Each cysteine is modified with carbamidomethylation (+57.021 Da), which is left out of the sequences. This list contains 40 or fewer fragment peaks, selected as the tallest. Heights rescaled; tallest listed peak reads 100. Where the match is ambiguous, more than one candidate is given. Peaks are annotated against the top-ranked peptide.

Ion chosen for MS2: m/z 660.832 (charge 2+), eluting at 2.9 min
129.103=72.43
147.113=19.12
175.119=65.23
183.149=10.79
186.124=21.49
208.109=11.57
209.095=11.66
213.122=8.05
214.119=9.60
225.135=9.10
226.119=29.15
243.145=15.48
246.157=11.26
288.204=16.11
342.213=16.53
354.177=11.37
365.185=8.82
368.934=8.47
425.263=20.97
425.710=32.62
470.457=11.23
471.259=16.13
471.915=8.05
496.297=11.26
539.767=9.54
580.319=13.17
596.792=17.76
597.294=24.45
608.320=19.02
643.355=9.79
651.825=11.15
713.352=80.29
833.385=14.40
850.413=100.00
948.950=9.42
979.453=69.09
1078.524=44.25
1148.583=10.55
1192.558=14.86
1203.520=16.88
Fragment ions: 175.119 [y1 +R] | 288.204 [y2 +I] | 425.263 [y3 +H] | 496.297 [y4 +A] | 713.352 [y6 +GC] | 850.413 [y7 +H] | 425.710 [y7++] | 979.453 [y8 +E] | 1078.524 [y9 +V] | 539.767 [y9++] | 1192.558 [y10 +N] | 596.792 [y10++] | 243.145 [b2 +KN] | 342.213 [b3 +V] | 471.259 [b4 +E] | 608.320 [b5 +H] | 833.385 [y7-NH3] | 225.135 [b2-H2O] | 226.119 [b2-NH3] | 580.319 [a5] | 651.825 [precursor-H2O++] | 186.124 [NV-CO internal] | 214.119 [NV internal] | 597.294 [y10++ 13C]
Leading candidate: KNVEHGCAHIR (prob. 0.99)
PTMs: only the fixed ones
Calculated mass: 1319.6517 Da
Matched intensity: 74%
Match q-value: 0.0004

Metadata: For digestion, trypsin was used. Acquisition: HCD on Q Exactive.